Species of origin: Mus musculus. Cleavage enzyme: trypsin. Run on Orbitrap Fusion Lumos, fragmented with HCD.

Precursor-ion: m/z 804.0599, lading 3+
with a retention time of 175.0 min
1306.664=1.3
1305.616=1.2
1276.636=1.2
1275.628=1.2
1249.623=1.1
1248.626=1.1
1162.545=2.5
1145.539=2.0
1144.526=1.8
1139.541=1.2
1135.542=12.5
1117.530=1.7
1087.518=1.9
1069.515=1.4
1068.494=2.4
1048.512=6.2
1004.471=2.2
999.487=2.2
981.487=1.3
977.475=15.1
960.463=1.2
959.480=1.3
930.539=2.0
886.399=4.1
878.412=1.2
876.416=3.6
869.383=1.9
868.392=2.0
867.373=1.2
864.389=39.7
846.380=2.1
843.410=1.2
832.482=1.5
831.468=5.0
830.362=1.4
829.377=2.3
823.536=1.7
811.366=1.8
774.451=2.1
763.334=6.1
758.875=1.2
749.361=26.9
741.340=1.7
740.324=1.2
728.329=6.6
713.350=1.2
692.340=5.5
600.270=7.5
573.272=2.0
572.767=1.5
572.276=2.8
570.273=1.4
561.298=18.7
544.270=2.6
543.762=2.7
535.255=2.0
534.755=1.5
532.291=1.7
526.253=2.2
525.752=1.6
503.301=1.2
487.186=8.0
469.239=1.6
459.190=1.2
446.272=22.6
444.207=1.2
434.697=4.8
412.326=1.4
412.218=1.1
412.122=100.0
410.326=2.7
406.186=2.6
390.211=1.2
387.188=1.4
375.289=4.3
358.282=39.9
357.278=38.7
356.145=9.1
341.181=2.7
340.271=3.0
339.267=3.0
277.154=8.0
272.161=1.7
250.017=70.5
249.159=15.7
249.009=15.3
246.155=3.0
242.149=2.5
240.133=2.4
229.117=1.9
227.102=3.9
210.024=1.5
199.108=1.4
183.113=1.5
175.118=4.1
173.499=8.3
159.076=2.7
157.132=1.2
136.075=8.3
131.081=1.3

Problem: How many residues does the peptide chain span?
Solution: 22 residues in total.

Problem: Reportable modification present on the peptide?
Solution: Yes. What should be reported: deamidation on N18.

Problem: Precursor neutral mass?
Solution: The calculation (m/z − 1.00728) × 3 returns 2409.158 Da.

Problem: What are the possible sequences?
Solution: IYPEEMIQTGISAIDGMN(deam)SIAR [0.99]

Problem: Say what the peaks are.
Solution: 864.39 [y8], 749.36 [y7], 446.27 [y4], 561.30 [y5], 249.16 [a2], 977.48 [y9], 1135.54 [y11], 356.15 [internal PEE], 136.08 [imm Y], 487.19 [internal PEEM], 277.15 [b2], 600.27 [internal PEEMI], 728.33 [internal PEEMIQ], 1048.51 [y10], 763.33 [b6], 692.34 [y6], 175.12 [y1], 876.42 [b7], 246.16 [y2], 544.27 [y5-NH3], 1162.55 [b10], 1004.47 [b8], 846.38 [y8-H2O], 1145.54 [b10-H2O isotope], 1087.52 [b9-H2O], 1144.53 [b10-H2O], 1117.53 [y11-H2O], 272.16 [internal TGI], 387.19 [internal SAID], 758.88 [y15-H2O++], 1276.64 [b11 isotope], 1275.63 [b11], 1249.62 [y12 isotope], 1248.63 [y12]

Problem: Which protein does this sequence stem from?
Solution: V-type proton ATPase subunit B, brain isoform (Atp6v1b2, P62814), residues 164 to 185.

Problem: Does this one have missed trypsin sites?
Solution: None.

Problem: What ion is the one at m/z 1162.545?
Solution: The annotation at m/z 1162.545 is b10, which stands for the first 10 residues (IYPEEMIQTG), charge 1+.